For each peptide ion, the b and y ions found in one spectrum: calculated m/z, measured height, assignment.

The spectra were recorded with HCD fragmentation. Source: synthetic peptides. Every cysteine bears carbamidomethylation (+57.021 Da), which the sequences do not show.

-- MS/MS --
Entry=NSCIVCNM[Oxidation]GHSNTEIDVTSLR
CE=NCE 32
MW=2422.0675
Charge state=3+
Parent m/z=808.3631
m/z & Intensity & ion \\
362.113 & 999 & b3 \\
575.351 & 763 & y5 \\
1234.627 & 713 & y11 \\
925.412 & 606 & y16^2+ \\
690.378 & 545 & y6 \\
974.946 & 514 & y17^2+ \\
803.462 & 488 & y7 \\
175.119 & 462 & y1 \\
476.283 & 462 & y4 \\
1147.595 & 424 & y10 \\
202.082 & 383 & b2 \\
932.505 & 170 & y8 \\
1031.488 & 155 & y18^2+ \\
845.397 & 145 & y15^2+ \\

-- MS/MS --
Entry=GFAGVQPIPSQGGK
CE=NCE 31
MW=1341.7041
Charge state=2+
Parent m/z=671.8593
m/z & Intensity & ion \\
573.299 & 999 & y6 \\
783.436 & 945 & y8 \\
333.156 & 206 & b4 \\
432.224 & 140 & b5 \\
205.097 & 127 & b2 \\
276.134 & 84 & b3 \\
911.495 & 83 & y9 \\
1067.584 & 77 & y11 \\
686.383 & 57 & y7 \\
560.283 & 51 & b6 \\
261.156 & 49 & y3 \\
476.246 & 40 & y5 \\
389.214 & 36 & y4 \\
770.420 & 27 & b8 \\
1010.563 & 25 & y10 \\
1138.621 & 24 & y12 \\
147.113 & 16 & y1 \\
204.134 & 11 & y2 \\
392.222 & 10 & y8^2+ \\
657.336 & 8 & b7 \\
456.251 & 7 & y9^2+ \\
343.695 & 3 & y7^2+ \\

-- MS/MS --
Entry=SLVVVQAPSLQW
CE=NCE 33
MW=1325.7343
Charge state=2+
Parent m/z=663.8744
m/z & Intensity & ion \\
300.192 & 999 & b3 \\
201.123 & 671 & b2 \\
399.260 & 573 & b4 \\
205.097 & 542 & y1 \\
630.325 & 441 & y5 \\
333.156 & 236 & y2 \\
697.424 & 223 & b7 \\
701.362 & 222 & y6 \\
498.329 & 149 & b5 \\
626.387 & 69 & b6 \\
446.240 & 30 & y3 \\
829.420 & 19 & y7 \\
994.593 & 17 & b10 \\
881.509 & 13 & b9 \\
928.489 & 13 & y8 \\
1122.652 & 12 & b11 \\
794.477 & 11 & b8 \\

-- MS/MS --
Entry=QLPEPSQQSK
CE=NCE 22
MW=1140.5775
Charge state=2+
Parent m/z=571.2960
m/z & Intensity & ion \\
450.725 & 999 & y8^2+ \\
900.442 & 691 & y8 \\
242.150 & 396 & b2 \\
674.347 & 306 & y6 \\
337.677 & 26 & y6^2+ \\
507.267 & 24 & y9^2+ \\
803.389 & 21 & y7 \\
468.245 & 17 & b4 \\
234.145 & 11 & y2 \\
577.294 & 10 & y5 \\
362.203 & 8 & y3 \\
339.203 & 7 & b3 \\
490.262 & 7 & y4 \\
147.113 & 5 & y1 \\
1013.526 & 2 & y9 \\
908.447 & 2 & b8 \\
995.479 & 2 & b9 \\
780.389 & 2 & b7 \\

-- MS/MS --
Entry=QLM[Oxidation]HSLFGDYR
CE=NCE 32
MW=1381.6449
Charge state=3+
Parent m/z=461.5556
m/z & Intensity & ion \\
338.182 & 999 & y2 \\
510.231 & 374 & y4 \\
657.299 & 336 & y5 \\
175.119 & 82 & y1 \\
453.209 & 61 & y3 \\
770.383 & 52 & y6 \\
857.415 & 50 & y7 \\
329.153 & 30 & y5^2+ \\
497.741 & 18 & y8^2+ \\
613.276 & 13 & b5 \\
526.244 & 13 & b4 \\
242.150 & 13 & b2 \\
307.142 & 12 & b5^2+ \\
994.474 & 9 & y8 \\
571.258 & 8 & y9^2+ \\
227.108 & 8 & y3^2+ \\
726.360 & 7 & b6 \\
263.626 & 5 & b4^2+ \\
389.185 & 5 & b3 \\
255.619 & 5 & y4^2+ \\
627.800 & 3 & y10^2+ \\

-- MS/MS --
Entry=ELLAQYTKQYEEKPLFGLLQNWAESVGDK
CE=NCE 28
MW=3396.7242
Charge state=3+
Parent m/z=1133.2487
m/z & Intensity & ion \\
243.134 & 999 & b2 \\
319.161 & 720 & y3 \\
505.262 & 670 & y5 \\
1416.712 & 664 & y13 \\
356.218 & 632 & b3 \\
1246.606 & 601 & y11 \\
1005.464 & 589 & y9 \\
705.341 & 585 & y7 \\
1773.917 & 525 & y16 \\
887.462 & 491 & y16^2+ \\
1563.780 & 391 & y14 \\
891.421 & 390 & y8 \\
147.113 & 385 & y1 \\
634.304 & 369 & y6 \\
418.230 & 347 & y4 \\
427.255 & 328 & b4 \\
1075.578 & 280 & b9 \\
1367.684 & 275 & b11 \\
1624.822 & 272 & b13 \\
1076.570 & 254 & b18^2+ \\
1340.684 & 247 & y23^2+ \\
1496.727 & 239 & b12 \\
1422.216 & 212 & y24^2+ \\
951.510 & 212 & y17^2+ \\
1359.690 & 203 & y12 \\
1238.642 & 202 & b10 \\
718.377 & 197 & b6 \\
555.314 & 186 & b5 \\
1521.764 & 180 & y26^2+ \\
262.140 & 170 & y2 \\
1382.721 & 125 & b23^2+ \\
1197.141 & 124 & b20^2+ \\
991.517 & 124 & b16^2+ \\
1676.864 & 122 & y15 \\
819.425 & 117 & b7 \\
1080.552 & 115 & y19^2+ \\
1290.161 & 111 & y22^2+ \\
812.914 & 98 & b13^2+ \\
947.520 & 92 & b8 \\
1226.113 & 91 & y21^2+ \\
1254.163 & 81 & b21^2+ \\
538.293 & 79 & b9^2+ \\
1162.084 & 73 & y20^2+ \\

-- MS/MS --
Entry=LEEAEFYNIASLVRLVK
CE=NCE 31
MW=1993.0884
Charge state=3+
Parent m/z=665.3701
m/z & Intensity & ion \\
876.488 & 999 & y15^2+ \\
243.134 & 632 & b2 \\
811.967 & 342 & y14^2+ \\
711.927 & 291 & y12^2+ \\
941.009 & 284 & y16^2+ \\
885.588 & 232 & y8 \\
776.448 & 225 & y13^2+ \\
147.113 & 135 & y1 \\
638.393 & 129 & y11^2+ \\
372.177 & 122 & b3 \\
814.551 & 118 & y7 \\
556.861 & 82 & y10^2+ \\
1112.715 & 76 & y10 \\
246.181 & 58 & y2 \\
998.672 & 58 & y9 \\
614.435 & 55 & y5 \\
1275.778 & 48 & y11 \\
727.519 & 35 & y6 \\
443.214 & 34 & b4 \\
515.366 & 33 & y4 \\

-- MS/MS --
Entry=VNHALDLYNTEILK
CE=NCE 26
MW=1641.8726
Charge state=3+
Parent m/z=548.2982
m/z & Intensity & ion \\
717.414 & 999 & y6 \\
763.410 & 756 & b7 \\
650.326 & 566 & b6 \\
603.371 & 340 & y5 \\
880.477 & 290 & y7 \\
440.742 & 222 & y7^2+ \\
325.666 & 115 & b6^2+ \\
502.324 & 105 & y4 \\
147.113 & 103 & y1 \\
260.197 & 90 & y2 \\
926.473 & 89 & b8 \\
382.208 & 85 & b7^2+ \\
535.299 & 82 & b5 \\
422.215 & 77 & b4 \\
359.211 & 72 & y6^2+ \\
373.281 & 67 & y3 \\
463.740 & 50 & b8^2+ \\
571.285 & 45 & b10^2+ \\
351.178 & 34 & b3 \\
520.762 & 25 & b9^2+ \\
635.807 & 25 & b11^2+ \\
302.189 & 24 & y5^2+ \\
993.562 & 23 & y8 \\
497.284 & 20 & y8^2+ \\
1040.516 & 16 & b9 \\
1270.606 & 15 & b11 \\
715.388 & 15 & y12^2+ \\
692.349 & 15 & b12^2+ \\
772.409 & 10 & y13^2+ \\
1108.589 & 9 & y9 \\
214.119 & 8 & b2 \\
268.153 & 4 & b5^2+ \\
1383.690 & 4 & b12 \\
1221.672 & 3 & y10 \\

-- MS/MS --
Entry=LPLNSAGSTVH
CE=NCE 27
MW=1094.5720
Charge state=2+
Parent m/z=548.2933
m/z & Intensity & ion \\
491.751 & 999 & y10^2+ \\
156.077 & 474 & y1 \\
211.144 & 237 & b2 \\
772.358 & 206 & y8 \\
885.442 & 150 & y9 \\
658.315 & 130 & y7 \\
500.246 & 96 & y5 \\
571.283 & 94 & y6 \\
438.271 & 70 & b4 \\
324.228 & 68 & b3 \\
940.510 & 52 & b10 \\
443.225 & 43 & y4 \\
982.495 & 41 & y10 \\
255.145 & 35 & y2 \\
525.303 & 27 & b5 \\
841.441 & 19 & b9 \\
356.193 & 15 & y3 \\
596.340 & 11 & b6 \\
653.362 & 6 & b7 \\
386.683 & 5 & y8^2+ \\
740.394 & 4 & b8 \\